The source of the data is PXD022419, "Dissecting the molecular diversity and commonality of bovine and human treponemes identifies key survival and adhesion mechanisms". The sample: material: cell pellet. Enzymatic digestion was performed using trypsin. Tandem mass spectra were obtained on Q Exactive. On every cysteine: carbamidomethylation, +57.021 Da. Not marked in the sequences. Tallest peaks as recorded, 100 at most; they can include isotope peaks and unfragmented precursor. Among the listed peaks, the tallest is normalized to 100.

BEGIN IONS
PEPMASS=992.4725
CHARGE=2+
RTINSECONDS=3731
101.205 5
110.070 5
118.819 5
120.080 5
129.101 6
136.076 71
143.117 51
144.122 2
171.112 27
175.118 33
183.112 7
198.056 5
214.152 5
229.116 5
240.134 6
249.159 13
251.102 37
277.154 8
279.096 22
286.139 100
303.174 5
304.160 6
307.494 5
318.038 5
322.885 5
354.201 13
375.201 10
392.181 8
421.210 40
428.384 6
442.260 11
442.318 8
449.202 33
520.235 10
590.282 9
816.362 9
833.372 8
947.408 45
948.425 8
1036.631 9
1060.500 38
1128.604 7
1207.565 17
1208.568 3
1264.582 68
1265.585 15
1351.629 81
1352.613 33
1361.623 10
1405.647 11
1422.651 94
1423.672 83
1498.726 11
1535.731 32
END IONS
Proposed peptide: GIDYIASGFINNETNAER 99%
Modified residues: none
Chemical formula: C85H130N24O31
Precursor error: -1.5 ppm
Cleavages seen: 14 of 17
Protein: Solute-binding protein family 3/N-terminal domain-containing protein (HMPREF9195_01310, A0AA87TET8)
Protein positions: 100-117
Residues the ladder does not order: G1-I2, N12-E13, T14-N15
Ions assigned: 175.118 = y(1), 304.160 = y(2), 375.201 = y(3), 590.282 = y(5), 833.372 = y(7), 947.408 = y(8), 1060.500 = y(9), 1207.565 = y(10), 1264.582 = y(11), 1351.629 = y(12), 1422.651 = y(13), 1535.731 = y(14), 171.112 = b(2), 286.139 = b(3), 449.202 = b(4), 1405.647 = y(13)-NH3, 143.117 = a(2), 229.116 = int. ID, 249.159 = int. YI-CO, 251.102 = int. DY-CO, 277.154 = int. YI, 279.096 = int. DY, 392.181 = int. IDY, 120.080 = Imm-F, 136.076 = Imm-Y, 144.122 = a(2) 13C, 1208.568 = y(10) 13C, 1265.585 = y(11) 13C